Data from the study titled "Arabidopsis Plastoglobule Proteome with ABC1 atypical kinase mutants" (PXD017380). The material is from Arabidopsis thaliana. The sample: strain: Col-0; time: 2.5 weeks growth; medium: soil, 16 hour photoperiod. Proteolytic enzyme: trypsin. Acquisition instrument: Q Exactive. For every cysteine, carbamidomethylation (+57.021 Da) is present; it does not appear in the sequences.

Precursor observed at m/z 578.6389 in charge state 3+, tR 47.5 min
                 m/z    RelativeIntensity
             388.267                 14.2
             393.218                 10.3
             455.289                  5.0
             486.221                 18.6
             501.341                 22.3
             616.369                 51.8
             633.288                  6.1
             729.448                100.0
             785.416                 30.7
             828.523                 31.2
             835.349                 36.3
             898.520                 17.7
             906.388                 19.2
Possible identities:
* IEGADFSDAVIDLLQK 90%
Mods: none; Theoretical neutral mass: 1732.8883 Da; Mass error: +3.8 ppm; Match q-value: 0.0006; Observed mass: 1732.895 Da
Marked peaks: y6 (729.448), y5 (616.369), b8 (835.349), y7 (828.523), y4 (501.341), b9 (906.388), b5 (486.221), b6 (633.288), IDLL internal (455.289)